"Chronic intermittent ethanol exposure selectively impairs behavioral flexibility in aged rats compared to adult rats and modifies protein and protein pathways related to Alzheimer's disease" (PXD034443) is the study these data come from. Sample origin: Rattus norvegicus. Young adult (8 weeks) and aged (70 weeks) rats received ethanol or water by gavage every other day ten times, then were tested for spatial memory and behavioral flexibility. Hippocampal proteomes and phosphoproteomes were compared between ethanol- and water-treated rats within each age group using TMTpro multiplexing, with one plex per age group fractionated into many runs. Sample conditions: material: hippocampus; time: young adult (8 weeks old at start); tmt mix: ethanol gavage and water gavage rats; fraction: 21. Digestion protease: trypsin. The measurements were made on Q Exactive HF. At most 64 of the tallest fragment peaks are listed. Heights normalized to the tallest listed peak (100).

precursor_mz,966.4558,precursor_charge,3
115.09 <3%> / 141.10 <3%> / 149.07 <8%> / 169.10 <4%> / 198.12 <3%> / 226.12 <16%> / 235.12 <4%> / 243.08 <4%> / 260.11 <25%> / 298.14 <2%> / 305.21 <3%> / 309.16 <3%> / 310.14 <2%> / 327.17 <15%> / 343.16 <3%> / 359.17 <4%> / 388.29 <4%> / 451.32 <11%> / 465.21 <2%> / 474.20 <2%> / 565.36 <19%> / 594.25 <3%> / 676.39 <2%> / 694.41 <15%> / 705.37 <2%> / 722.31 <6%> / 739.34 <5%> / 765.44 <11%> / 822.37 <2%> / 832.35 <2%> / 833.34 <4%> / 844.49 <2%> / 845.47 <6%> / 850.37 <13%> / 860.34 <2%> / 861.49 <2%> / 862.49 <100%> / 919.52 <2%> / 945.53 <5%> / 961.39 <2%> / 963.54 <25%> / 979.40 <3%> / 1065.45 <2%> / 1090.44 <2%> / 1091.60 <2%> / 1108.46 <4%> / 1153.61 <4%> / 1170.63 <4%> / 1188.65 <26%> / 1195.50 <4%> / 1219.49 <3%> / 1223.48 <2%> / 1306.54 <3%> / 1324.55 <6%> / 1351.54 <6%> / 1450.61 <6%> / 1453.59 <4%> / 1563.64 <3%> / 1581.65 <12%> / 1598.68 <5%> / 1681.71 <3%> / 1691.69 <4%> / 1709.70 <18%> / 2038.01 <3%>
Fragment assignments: y1 +K(tmtpro) 451.32, y2 +N 565.36, y3 +E 694.41, y4 +A 765.44, y5 +P 862.49, y6 +T 963.54, y7 +Q 1091.60, y8 +P 1188.65, y15 2038.01, b2 +MQ 260.11, b3 +V 359.17, b4 +D 474.20, b7 +QEE 860.34, b10 +PHT 1195.50, b11 +E 1324.55, b12 +E 1453.59, b13 +Q 1581.65, b14 +Q 1709.70, y3-H2O 676.39, y5-H2O 844.49, y5-NH3 845.47, y6-H2O 945.53, y8-H2O 1170.63, b2-NH3 243.08, b11-H2O 1306.54, b13-H2O 1563.64, b14-H2O 1691.69, a7 832.35, a14 1681.71, int. PA-CO 141.10, int. PA 169.10, int. QP-CO 198.12, int. QP 226.12, int. PH 235.12, int. PAE 298.14, int. PQT-H2O 309.16, int. PQT 327.17, int. QVD 343.16, int. EPHT 465.21, int. PHTEE 594.25, int. PHTEEQ 722.31, whole tag 305.21
Possible identities:
1. MQVDQEEPHTEEQQPQTPAENK(tmtpro) (confidence 99%)
PTMs: a TMTpro tag on K22; Monoisotopic mass: 2896.3470 Da; Explained intensity: 82%; Backbone bonds with an ion: 16 of 21; From protein: Heat shock 70 kDa protein 4 (Hspa4, O88600); Protein positions: 522-543; Protein's organism: Rattus norvegicus